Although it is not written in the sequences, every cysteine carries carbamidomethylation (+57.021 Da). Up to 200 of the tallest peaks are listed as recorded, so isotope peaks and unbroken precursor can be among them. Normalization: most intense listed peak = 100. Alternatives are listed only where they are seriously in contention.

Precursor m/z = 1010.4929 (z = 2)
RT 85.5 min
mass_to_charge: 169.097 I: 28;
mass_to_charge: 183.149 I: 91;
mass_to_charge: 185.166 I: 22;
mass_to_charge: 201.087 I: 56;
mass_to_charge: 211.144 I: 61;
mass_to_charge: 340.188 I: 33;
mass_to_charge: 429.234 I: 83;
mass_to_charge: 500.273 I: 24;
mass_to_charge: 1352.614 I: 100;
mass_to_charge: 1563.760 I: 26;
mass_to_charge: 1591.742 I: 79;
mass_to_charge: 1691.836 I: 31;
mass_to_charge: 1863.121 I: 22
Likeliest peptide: LENEGYDRFLDPAAPIEA
Estimated confidence: about even
Other possibilities: -
Observed mass: 2018.971 Da
Annotation: internal-PA at 169.097, internal-PI-CO at 183.149, y(2)-H2O+ at 201.087, internal-PI at 211.144, internal-PIE at 340.188, y(4)+ at 429.234, y(5)+ at 500.273, b(11)+ at 1352.614, b(14)+ at 1591.742

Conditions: Origin (species): Microbacterium sp. Sample conditions: strain: HG3. Peptides were generated by digestion with trypsin. Instrument used: Q Exactive HF.